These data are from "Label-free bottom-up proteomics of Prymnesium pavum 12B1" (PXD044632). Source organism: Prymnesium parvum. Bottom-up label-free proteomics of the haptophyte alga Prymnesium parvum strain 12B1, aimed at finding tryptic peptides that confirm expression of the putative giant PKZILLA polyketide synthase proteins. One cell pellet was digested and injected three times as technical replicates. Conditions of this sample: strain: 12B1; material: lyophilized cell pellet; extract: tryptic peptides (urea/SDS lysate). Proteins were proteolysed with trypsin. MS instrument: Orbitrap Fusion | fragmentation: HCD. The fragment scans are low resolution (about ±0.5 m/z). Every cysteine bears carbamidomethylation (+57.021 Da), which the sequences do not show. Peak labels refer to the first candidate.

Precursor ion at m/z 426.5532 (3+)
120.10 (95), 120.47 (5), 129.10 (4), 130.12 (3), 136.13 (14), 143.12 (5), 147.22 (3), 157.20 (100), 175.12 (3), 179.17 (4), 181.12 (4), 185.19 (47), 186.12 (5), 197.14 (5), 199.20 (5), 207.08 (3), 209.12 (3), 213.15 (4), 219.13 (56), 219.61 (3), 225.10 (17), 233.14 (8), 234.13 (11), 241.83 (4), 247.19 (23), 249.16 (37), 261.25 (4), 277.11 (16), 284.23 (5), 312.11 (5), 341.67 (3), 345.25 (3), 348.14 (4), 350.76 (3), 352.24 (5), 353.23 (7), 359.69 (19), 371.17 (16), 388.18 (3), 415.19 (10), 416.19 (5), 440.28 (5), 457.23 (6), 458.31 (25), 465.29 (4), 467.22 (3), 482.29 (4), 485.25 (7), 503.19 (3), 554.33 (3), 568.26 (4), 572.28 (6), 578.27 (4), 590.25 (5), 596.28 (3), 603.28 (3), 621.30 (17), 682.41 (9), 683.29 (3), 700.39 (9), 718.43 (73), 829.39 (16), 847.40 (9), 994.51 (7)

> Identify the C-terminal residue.
K, lysine.

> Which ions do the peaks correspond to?
| m/z | ion |
|---|---|
| 120.10 | immonium F |
| 129.10 | y(1)-H2O |
| 136.13 | immonium Y |
| 147.22 | y(1) |
| 157.20 | a(2) |
| 185.19 | b(2) |
| 234.13 | y(2) |
| 284.23 | b(3) |
| 353.23 | y(3)-H2O |
| 359.69 | y(6) 2+ |
| 371.17 | y(3) |
| 415.19 | y(7)-H2O 2+ |
| 440.28 | y(4)-H2O |
| 458.31 | y(4) |
| 621.30 | y(5) |
| 700.39 | y(6)-H2O |
| 718.43 | y(6) |
| 829.39 | y(7)-H2O |
| 847.40 | y(7) |
| 994.51 | y(8) |

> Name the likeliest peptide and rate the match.
ALVFEPYSHSK (prob. 0.99)

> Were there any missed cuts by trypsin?
None present.

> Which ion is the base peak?
m/z 157.20, ion a(2), the first 2 residues (AL), charge 1+, minus CO.

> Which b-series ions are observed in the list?
b2 and b3.